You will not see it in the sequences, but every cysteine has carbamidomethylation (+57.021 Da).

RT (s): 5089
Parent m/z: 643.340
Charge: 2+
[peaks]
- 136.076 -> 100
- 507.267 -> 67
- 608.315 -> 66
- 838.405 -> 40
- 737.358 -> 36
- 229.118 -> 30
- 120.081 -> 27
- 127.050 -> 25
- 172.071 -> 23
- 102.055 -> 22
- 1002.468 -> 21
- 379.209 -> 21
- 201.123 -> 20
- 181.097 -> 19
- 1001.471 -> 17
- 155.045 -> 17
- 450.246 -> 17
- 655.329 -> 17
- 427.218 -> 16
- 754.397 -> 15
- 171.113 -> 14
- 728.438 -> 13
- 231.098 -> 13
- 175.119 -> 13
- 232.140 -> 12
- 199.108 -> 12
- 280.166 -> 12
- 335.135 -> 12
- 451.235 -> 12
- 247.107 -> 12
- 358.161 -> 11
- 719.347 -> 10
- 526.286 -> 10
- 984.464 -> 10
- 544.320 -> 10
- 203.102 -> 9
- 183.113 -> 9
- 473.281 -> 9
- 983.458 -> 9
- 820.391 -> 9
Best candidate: EADLEALAGQLR
Reliability: 90%
PTMs: none
Bond coverage: 4 of 11
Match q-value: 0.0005
Species: Bacillus subtilis
Fragment annotation: 175.119 [y1], 473.281 [y4], 544.320 [y5], 728.438 [y7], 102.055 [a1]
Likely also present: GNPTVEVEVYTETGAFGR (3+), giving 172.071 [b2], 232.140 [y2], 379.209 [y3], 450.246 [y4], 507.267 [y5], 608.315 [y6], 737.358 [y7], 838.405 [y8], 1001.471 [y9]

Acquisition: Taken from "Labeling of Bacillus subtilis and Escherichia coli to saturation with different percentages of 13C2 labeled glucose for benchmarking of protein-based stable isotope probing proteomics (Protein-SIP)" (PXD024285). The study covers Escherichia coli and Bacillus subtilis subsp. subtilis 6051-HGW. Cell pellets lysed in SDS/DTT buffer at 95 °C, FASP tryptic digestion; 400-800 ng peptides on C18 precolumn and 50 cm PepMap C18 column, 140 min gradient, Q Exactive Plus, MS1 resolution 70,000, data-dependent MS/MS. Conditions of this sample: strain: ATCC 6051; material: cells; medium: Bacillus minimal medium with glucose; treatment: glucose-2-13C labeling; dose: 0% 13C2 glucose (natural abundance). Digestion was done with trypsin. Peptides were fragmented with HCD and the spectra were recorded on Q Exactive Plus.